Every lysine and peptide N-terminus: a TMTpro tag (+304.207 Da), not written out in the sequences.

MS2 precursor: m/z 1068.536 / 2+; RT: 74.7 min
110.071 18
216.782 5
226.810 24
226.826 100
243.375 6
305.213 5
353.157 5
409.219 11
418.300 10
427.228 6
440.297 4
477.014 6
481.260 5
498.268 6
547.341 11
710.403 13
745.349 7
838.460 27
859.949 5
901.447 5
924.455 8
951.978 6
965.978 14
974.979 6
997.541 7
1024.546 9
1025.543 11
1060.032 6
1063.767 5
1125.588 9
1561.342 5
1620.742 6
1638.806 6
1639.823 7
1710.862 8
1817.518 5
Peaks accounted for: 838.460 b4, 110.071 immonium H, 710.403 b3, 547.341 b2, 409.219 y4-18, 1025.543 b5 isotope, 418.300 b1, 1125.588 b6, 1024.546 b5, 1639.823 b11 isotope, 427.228 y4, 1638.806 b11, 498.268 y5, 1060.032 prec-17(2+), 305.213 tag ion
Candidate: LEYQWTNNIGDAHTIG (0.99)
Modifications: only the fixed ones; Share of listed intensity explained: 39%; Bond coverage: 8 of 15; Specificity: one end was not made by the enzyme

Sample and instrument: Proteins were cut into peptides with trypsin. The data come from Orbitrap Fusion Lumos.